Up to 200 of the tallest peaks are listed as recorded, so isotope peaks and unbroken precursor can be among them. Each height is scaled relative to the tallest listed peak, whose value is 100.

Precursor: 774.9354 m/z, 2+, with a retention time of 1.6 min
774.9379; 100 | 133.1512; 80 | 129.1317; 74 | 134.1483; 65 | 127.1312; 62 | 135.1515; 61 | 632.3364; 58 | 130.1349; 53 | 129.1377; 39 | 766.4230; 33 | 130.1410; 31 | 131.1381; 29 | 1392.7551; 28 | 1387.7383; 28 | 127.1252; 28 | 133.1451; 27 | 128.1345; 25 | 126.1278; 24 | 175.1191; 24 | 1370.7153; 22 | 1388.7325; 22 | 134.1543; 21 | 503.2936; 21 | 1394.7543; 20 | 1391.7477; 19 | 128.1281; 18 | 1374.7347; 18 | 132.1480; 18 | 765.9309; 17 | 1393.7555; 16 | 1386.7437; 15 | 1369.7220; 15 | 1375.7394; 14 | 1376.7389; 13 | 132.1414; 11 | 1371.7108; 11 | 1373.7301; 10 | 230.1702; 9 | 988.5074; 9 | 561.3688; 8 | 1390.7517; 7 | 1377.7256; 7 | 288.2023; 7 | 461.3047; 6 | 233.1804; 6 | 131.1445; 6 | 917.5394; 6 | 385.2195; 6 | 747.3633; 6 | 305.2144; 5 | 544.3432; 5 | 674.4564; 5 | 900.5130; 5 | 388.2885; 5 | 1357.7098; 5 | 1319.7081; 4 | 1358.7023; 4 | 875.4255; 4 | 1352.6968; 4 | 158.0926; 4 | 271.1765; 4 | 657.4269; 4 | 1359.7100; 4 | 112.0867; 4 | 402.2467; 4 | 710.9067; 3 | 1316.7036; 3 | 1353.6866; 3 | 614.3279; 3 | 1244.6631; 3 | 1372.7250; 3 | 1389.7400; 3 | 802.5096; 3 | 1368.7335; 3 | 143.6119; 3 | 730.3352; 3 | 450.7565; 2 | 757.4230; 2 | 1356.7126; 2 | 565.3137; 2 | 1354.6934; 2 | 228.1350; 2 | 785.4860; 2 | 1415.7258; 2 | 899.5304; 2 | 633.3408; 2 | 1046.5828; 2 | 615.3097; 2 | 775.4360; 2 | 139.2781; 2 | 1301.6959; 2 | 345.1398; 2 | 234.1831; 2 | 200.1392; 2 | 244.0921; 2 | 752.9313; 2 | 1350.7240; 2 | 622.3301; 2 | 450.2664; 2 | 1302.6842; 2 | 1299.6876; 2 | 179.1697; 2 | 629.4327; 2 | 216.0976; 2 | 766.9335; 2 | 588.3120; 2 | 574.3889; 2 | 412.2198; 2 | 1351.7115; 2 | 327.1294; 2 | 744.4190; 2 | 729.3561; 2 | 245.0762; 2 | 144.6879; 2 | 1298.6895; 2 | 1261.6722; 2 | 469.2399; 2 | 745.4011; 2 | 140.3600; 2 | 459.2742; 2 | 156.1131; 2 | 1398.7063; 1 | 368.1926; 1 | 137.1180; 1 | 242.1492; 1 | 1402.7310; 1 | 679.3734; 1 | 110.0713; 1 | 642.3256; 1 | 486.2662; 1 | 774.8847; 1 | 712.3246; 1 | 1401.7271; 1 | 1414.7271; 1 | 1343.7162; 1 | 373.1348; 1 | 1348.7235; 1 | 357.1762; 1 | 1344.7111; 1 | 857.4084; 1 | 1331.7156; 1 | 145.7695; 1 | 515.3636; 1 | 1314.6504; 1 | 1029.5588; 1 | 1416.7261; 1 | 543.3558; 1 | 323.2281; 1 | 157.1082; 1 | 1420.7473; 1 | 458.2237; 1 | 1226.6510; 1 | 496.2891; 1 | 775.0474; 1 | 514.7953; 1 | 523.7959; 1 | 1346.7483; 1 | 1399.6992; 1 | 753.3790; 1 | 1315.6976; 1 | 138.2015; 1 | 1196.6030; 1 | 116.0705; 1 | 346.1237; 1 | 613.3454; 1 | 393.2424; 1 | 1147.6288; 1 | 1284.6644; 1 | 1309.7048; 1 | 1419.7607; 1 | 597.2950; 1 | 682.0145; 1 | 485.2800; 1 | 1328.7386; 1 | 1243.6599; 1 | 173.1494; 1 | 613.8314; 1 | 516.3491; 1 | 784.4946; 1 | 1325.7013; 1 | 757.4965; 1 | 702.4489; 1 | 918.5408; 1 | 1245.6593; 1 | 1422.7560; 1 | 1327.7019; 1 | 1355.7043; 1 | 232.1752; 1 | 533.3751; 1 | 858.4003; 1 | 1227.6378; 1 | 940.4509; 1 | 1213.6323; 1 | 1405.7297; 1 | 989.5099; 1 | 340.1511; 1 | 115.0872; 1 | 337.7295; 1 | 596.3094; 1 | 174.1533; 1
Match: QK(tmtpro)LQDETNLR (99%)
PTMs: a TMTpro tag on K2
Chemical formula: C59[13C]7H114N18[15N]2O22
Error: -1.9 ppm
Share of listed intensity explained: 71%
Cleavages seen: 9 of 9
Taxon: Homo sapiens
Measured neutral mass: 1547.856 Da
Residues whose order the peaks leave open: none
Ion assignments: imm R-NH3 = 112.09, reporter ion = 126.13, reporter ion = 127.13, reporter ion = 127.13, reporter ion = 128.13, reporter ion = 128.13, reporter ion = 129.13, reporter ion = 129.14, reporter ion = 130.13, reporter ion = 130.14, reporter ion = 131.14, reporter ion = 131.14, reporter ion = 132.14, reporter ion = 132.15, reporter ion = 133.15, reporter ion = 133.15, reporter ion = 134.15, reporter ion = 134.15, reporter ion = 135.15, y1-H2O = 157.11, y1-NH3 = 158.09, y1 = 175.12, int. NL-CO = 200.14, int. TN = 216.10, int. NL = 228.14, int. LQ = 242.15, int. QD = 244.09, int. DE = 245.08, y2-NH3 = 271.18, y2 = 288.20, intact tag = 305.21, int. ETN-H2O = 327.13, int. ETN = 345.14, int. DET = 346.12, int. LQD = 357.18, int. QDE = 373.13, y3-NH3 = 385.22, y3 = 402.25, b5-H2O^2+ = 450.27, b5-NH3^2+ = 450.76, int. ETNL = 458.22, b5^2+ = 459.27, y4-H2O = 485.28, y4-NH3 = 486.27, y4 = 503.29, b6^2+ = 523.80, a2 = 533.38, b2-H2O = 543.36, b2-NH3 = 544.34, b2 = 561.37, b7-H2O^2+ = 565.31, y5-H2O = 614.33, y5-NH3 = 615.31, b8-H2O^2+ = 622.33, y5 = 632.34, y5 isotope = 633.34, b3-NH3 = 657.43, b3 = 674.46, b9-NH3^2+ = 679.37, y9^2+ = 710.91, y6-H2O = 729.36, y6-NH3 = 730.34, y6 = 747.36, precursor-H2O^2+ = 765.93, precursor-NH3^2+ = 766.42, precursor^2+ = 774.94, precursor^2+ isotope = 775.44, b4-H2O = 784.49, b4-NH3 = 785.49, b4 = 802.51, y7-H2O = 857.41, y7-NH3 = 858.40, y7 = 875.43, b5-H2O = 899.53, b5-NH3 = 900.51, b5 = 917.54, b5 isotope = 918.54, y8 = 988.51, y8 isotope = 989.51, b6-NH3 = 1029.56, b6 = 1046.58, b7 = 1147.63, b8-H2O = 1243.66, b8 = 1261.67

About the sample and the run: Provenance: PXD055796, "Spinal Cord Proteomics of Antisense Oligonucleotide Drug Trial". The biological material was derived from Homo sapiens. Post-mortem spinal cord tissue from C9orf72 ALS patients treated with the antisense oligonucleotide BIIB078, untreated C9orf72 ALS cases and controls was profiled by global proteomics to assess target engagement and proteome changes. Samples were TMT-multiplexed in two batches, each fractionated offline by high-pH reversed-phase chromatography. The sample: run type: fraction series; material: spinal cord tissue; extract: high-pH reversed-phase peptide fraction; fraction: 43. The peptides come from proteins digested with trypsin. Precursors were fragmented using HCD; instrument: Orbitrap Astral.